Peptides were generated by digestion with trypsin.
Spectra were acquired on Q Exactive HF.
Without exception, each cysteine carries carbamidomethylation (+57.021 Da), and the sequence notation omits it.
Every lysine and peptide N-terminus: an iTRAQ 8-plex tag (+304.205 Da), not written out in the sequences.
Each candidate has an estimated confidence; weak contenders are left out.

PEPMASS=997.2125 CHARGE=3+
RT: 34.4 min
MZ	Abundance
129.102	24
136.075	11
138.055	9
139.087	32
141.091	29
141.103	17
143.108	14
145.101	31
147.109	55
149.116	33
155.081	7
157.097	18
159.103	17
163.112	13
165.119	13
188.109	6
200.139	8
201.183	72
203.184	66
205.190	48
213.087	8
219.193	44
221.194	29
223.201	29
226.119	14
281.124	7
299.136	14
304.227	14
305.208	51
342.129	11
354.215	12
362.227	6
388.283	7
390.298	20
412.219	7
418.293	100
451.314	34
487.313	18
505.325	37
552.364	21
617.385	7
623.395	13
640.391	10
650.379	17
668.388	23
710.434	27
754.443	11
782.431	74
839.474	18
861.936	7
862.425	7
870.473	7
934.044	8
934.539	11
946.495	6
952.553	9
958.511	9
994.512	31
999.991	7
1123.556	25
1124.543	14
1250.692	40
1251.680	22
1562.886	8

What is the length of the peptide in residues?
Peptide length = 19 residues.

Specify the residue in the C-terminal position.
Residue: lysine (K).

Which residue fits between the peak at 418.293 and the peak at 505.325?
The separation is 87.032, consistent with serine (S) at residue mass 87.032.

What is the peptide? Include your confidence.
1. ISYNPDEPSKPSNIESATK (confidence 0.99)

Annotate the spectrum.
b1 418.29
b4 782.43
y9 1250.69
b2 505.33
y1 451.31
b6 994.51
y4 710.43
b7 1123.56
b3 668.39
y2 552.36
a1 390.30
b2-18 487.31
y5 839.47
b3-18 650.38
int(PSN) 299.14
y3 623.40
y6-18 934.54
Y immonium 136.08
int(PDE) 342.13
a3 640.39
int(PDEPSK) 958.51
y6 952.55
y12^2 934.04
int(PSNI) 412.22
int(PSN-18) 281.12
b10^2 870.47
int(PSK) 617.39

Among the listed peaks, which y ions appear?
y1, y2, y3, y4, y5, y6, y9 and y12.

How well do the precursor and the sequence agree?
Computed m/z 997.2130, giving -0.5 ppm error.